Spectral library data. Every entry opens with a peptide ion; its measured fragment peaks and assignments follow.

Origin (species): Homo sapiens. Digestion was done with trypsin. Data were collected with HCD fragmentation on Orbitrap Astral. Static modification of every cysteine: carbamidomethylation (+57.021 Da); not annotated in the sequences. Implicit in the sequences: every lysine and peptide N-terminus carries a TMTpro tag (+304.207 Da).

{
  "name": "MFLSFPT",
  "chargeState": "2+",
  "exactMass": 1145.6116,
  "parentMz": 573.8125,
  "Mz": [116.070, 120.080, 199.108, 200.104, 201.124, 202.117, 217.118, 226.119, 230.170, 233.184, 256.109, 263.142, 270.107, 277.117, 348.257, 352.238, 362.719, 377.237, 393.232, 396.222, 402.726, 426.231, 434.291, 436.253, 451.317, 469.789, 470.201, 473.184, 473.760, 487.228, 523.298, 531.386, 555.324, 570.846, 583.321, 590.310, 590.396, 592.439, 597.864, 612.365, 615.337, 620.848, 621.327, 622.340, 629.366, 651.399, 662.458, 663.364, 668.416, 670.902, 681.373, 696.406, 698.410, 703.469, 715.886, 753.424, 755.442, 759.426, 763.496, 765.432, 769.464, 775.465, 782.943, 783.441, 787.437, 794.436, 805.122, 808.526, 812.469, 813.487, 814.788, 821.045, 830.716, 831.180, 831.419, 854.507, 855.445, 857.223, 884.462, 885.979, 896.484, 904.682, 908.301, 930.507, 937.508, 943.472, 943.806, 955.499, 956.556, 957.506, 991.520, 1011.460, 1011.540, 1027.556, 1069.129, 1173.109, 1255.609, 1257.690, 1316.955, 1539.825],
  "int": [7, 54, 26, 5, 3, 4, 100, 13, 6, 5, 3, 5, 3, 4, 4, 4, 3, 4, 5, 5, 9, 5, 4, 22, 3, 5, 3, 4, 4, 4, 3, 5, 5, 7, 24, 9, 9, 3, 7, 3, 5, 4, 3, 3, 11, 14, 4, 6, 13, 10, 6, 27, 4, 8, 9, 4, 11, 5, 4, 31, 10, 10, 9, 33, 11, 4, 12, 5, 3, 16, 5, 21, 7, 9, 20, 5, 6, 14, 21, 8, 5, 12, 6, 13, 6, 31, 17, 5, 7, 3, 9, 4, 10, 5, 5, 10, 3, 3, 5, 7],
  "assignment": ["", "F immonium", "y(2)-H2O", "", "", "", "y(2)", "", "", "", "", "", "", "", "", "", "", "", "", "", "", "", "", "b(1)", "", "", "", "", "", "", "", "", "a(2)", "", "b(2)", "", "", "", "", "", "", "", "", "", "", "", "", "", "a(3)", "", "", "b(3)", "", "", "", "", "a(4)", "", "", "b(4)-H2O", "", "", "", "b(4)", "", "", "", "", "", "", "", "", "", "", "", "", "", "", "", "", "", "", "", "b(5)", "", "", "", "", "", "", "", "", "", "b(6)", "", "", "", "", "", ""]
}
Estimated confidence: 95%

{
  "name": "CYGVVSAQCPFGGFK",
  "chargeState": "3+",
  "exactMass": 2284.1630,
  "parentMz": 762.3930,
  "Mz": [110.072, 120.081, 136.076, 146.093, 159.076, 159.092, 217.133, 222.156, 223.154, 230.171, 233.179, 235.118, 305.215, 309.698, 314.657, 323.225, 343.167, 365.532, 378.721, 381.189, 388.285, 405.159, 418.298, 442.273, 446.249, 451.319, 461.281, 463.270, 464.245, 465.248, 473.221, 481.265, 484.282, 485.752, 515.956, 547.290, 576.377, 580.365, 590.023, 593.315, 594.354, 598.385, 602.364, 603.331, 625.814, 626.364, 628.306, 636.966, 643.325, 646.385, 655.413, 685.328, 694.375, 702.528, 710.150, 712.426, 721.031, 730.912, 736.047, 750.379, 753.769, 756.402, 768.881, 777.445, 783.401, 784.396, 786.701, 790.443, 793.918, 795.928, 798.001, 801.425, 823.800, 824.447, 834.814, 837.419, 850.477, 859.496, 878.718, 883.469, 886.491, 889.979, 899.227, 917.009, 941.483, 956.550, 998.719, 1006.527, 1023.520, 1041.530, 1073.543, 1084.245, 1089.286, 1119.534, 1228.681, 1241.962, 1291.028, 1362.773, 1363.727, 1368.858],
  "int": [30, 27, 29, 13, 16, 35, 36, 15, 15, 27, 21, 13, 16, 12, 16, 68, 32, 14, 36, 14, 16, 21, 29, 20, 13, 81, 13, 12, 15, 24, 13, 17, 14, 21, 19, 18, 14, 21, 18, 19, 14, 50, 14, 21, 15, 13, 19, 36, 12, 17, 46, 58, 17, 12, 13, 63, 14, 21, 22, 13, 40, 26, 14, 12, 21, 100, 32, 17, 14, 12, 20, 12, 25, 21, 18, 45, 13, 15, 32, 66, 13, 14, 16, 12, 18, 63, 14, 13, 17, 12, 19, 12, 22, 12, 22, 14, 23, 15, 49, 12],
  "assignment": ["", "F immonium", "Y immonium", "", "", "", "", "", "", "", "", "", "tag ion", "", "", "", "", "", "", "", "", "int CPF", "", "", "", "y(1)", "", "", "", "b(1)", "", "", "", "", "", "", "", "", "", "", "", "y(2)", "", "", "", "", "b(2)", "", "", "", "y(3)", "b(3)", "", "", "", "y(4)", "", "", "", "", "", "a(4)", "", "", "", "b(4)", "", "", "", "", "", "", "", "", "", "", "", "y(5)", "", "b(5)", "", "", "", "", "", "y(6)", "", "", "b(7)-H2O", "b(7)", "", "", "", "", "", "", "", "", "", ""]
}
Estimated confidence: 99%

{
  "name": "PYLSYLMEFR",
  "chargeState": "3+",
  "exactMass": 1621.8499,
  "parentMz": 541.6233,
  "Mz": [112.087, 120.080, 125.080, 136.075, 158.091, 159.092, 175.119, 183.112, 187.639, 188.072, 205.098, 223.109, 225.124, 233.183, 242.149, 251.101, 258.107, 261.089, 299.695, 305.160, 305.213, 322.187, 346.175, 364.184, 371.190, 374.171, 374.219, 383.225, 390.194, 416.191, 417.186, 418.728, 434.199, 437.618, 449.916, 451.228, 451.316, 452.280, 453.760, 460.778, 481.763, 482.235, 489.803, 502.797, 506.298, 526.637, 527.310, 537.334, 556.220, 565.242, 565.328, 582.267, 585.652, 596.311, 598.388, 653.633, 678.410, 692.019, 694.732, 695.353, 712.096, 719.895, 735.432, 738.440, 746.776, 747.437, 765.441, 773.724, 782.624, 783.943, 785.451, 789.951, 790.001, 790.197, 795.367, 816.753, 827.557, 840.513, 841.530, 845.484, 858.414, 881.515, 900.529, 910.493, 915.750, 920.023, 928.505, 935.303, 945.449, 951.543, 971.198, 1028.083, 1041.591, 1048.557, 1097.123, 1264.702, 1276.667, 1302.596, 1309.820, 1393.698],
  "int": [5, 12, 3, 100, 12, 5, 21, 11, 14, 3, 3, 14, 8, 4, 10, 4, 6, 7, 6, 10, 22, 40, 5, 5, 11, 4, 12, 9, 4, 12, 5, 4, 4, 4, 7, 18, 9, 5, 5, 5, 5, 4, 4, 4, 3, 6, 3, 48, 4, 4, 65, 44, 6, 3, 14, 11, 18, 17, 13, 52, 9, 4, 5, 3, 5, 47, 13, 13, 13, 5, 10, 18, 7, 24, 4, 5, 3, 7, 6, 9, 16, 4, 4, 4, 11, 7, 4, 11, 30, 4, 7, 11, 5, 5, 7, 5, 5, 4, 4, 3],
  "assignment": ["R-NH3 immonium", "F immonium", "", "Y immonium", "y(1)-NH3", "", "y(1)", "", "", "", "", "", "", "", "", "int SY", "", "int ME", "", "y(2)-NH3", "tag ion", "y(2)", "int YLS-H2O", "int YLS", "", "int LME", "", "", "", "", "", "", "y(3)-NH3", "", "", "y(3)", "", "", "", "", "", "", "", "", "", "", "", "a(2)", "", "y(4)-NH3", "b(2)", "y(4)", "", "", "", "", "b(3)", "", "", "y(5)", "", "", "", "", "", "b(4)-H2O", "b(4)", "", "", "", "", "", "", "", "", "", "", "", "", "", "y(6)", "", "", "b(5)-H2O", "", "", "b(5)", "", "y(7)", "", "", "", "b(6)", "", "", "", "", "", "", ""]
}
Estimated confidence: 99%

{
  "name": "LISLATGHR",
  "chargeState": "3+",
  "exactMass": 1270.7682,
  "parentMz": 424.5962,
  "Mz": [110.071, 112.086, 114.102, 120.080, 145.097, 155.082, 155.118, 157.097, 157.134, 158.092, 167.092, 173.093, 173.128, 175.119, 180.087, 185.104, 185.127, 195.088, 195.654, 201.123, 212.109, 213.613, 226.621, 230.170, 233.182, 234.135, 235.627, 240.618, 248.193, 252.145, 262.139, 271.146, 278.124, 281.188, 294.159, 295.150, 296.136, 300.704, 304.231, 305.214, 309.711, 312.177, 321.167, 334.161, 343.249, 352.173, 367.172, 369.199, 371.204, 376.252, 384.199, 388.290, 390.303, 393.226, 406.109, 410.212, 417.301, 418.298, 419.763, 426.220, 451.320, 452.236, 452.284, 453.218, 462.221, 470.246, 481.252, 497.255, 498.265, 503.386, 506.246, 521.284, 523.272, 524.257, 531.382, 531.791, 532.874, 541.283, 565.367, 569.309, 579.379, 582.392, 585.284, 590.418, 600.404, 618.413, 636.364, 654.366, 667.785, 681.376, 693.423, 694.004, 703.502, 713.484, 723.386, 724.372, 728.775, 731.499, 741.399, 802.529],
  "int": [11, 1, 2, 2, 4, 2, 2, 2, 3, 6, 3, 3, 16, 35, 2, 5, 2, 6, 2, 6, 2, 2, 5, 5, 2, 1, 8, 2, 1, 2, 2, 9, 4, 1, 2, 6, 4, 9, 2, 19, 5, 8, 2, 3, 6, 5, 2, 26, 2, 2, 2, 2, 19, 1, 1, 2, 3, 100, 3, 4, 13, 3, 35, 5, 2, 63, 2, 3, 2, 7, 3, 2, 13, 7, 60, 2, 2, 72, 18, 2, 4, 2, 3, 5, 48, 72, 1, 12, 2, 2, 5, 2, 5, 7, 6, 1, 1, 12, 18, 4],
  "assignment": ["H immonium", "R-NH3 immonium", "", "", "int AT-CO", "int AT-H2O", "", "", "int LA-CO", "y(1)-NH3", "int GH-CO", "int AT", "int IS-CO", "y(1)", "", "y(3)^2", "int LA", "int GH", "", "int IS", "", "", "y(4)-H2O^2", "", "", "", "y(4)^2", "", "", "", "y(5)-H2O^2", "y(5)^2", "int TGH-H2O", "", "", "y(2)-NH3", "int TGH", "", "", "tag ion", "", "y(2)", "", "", "", "y(3)-NH3", "int ATGH", "y(3)", "y(7)^2", "", "", "", "a(1)", "", "", "", "", "b(1)", "", "", "", "y(4)-H2O", "", "y(4)-NH3", "", "y(4)", "", "", "", "a(2)", "", "", "y(5)-H2O", "y(5)-NH3", "b(2)", "", "", "y(5)", "", "", "", "", "", "a(3)", "b(3)-H2O", "b(3)", "", "y(6)", "", "", "", "", "a(4)", "b(4)-H2O", "y(7)-H2O", "y(7)-NH3", "", "b(4)", "y(7)", "b(5)"]
}
Estimated confidence: 99%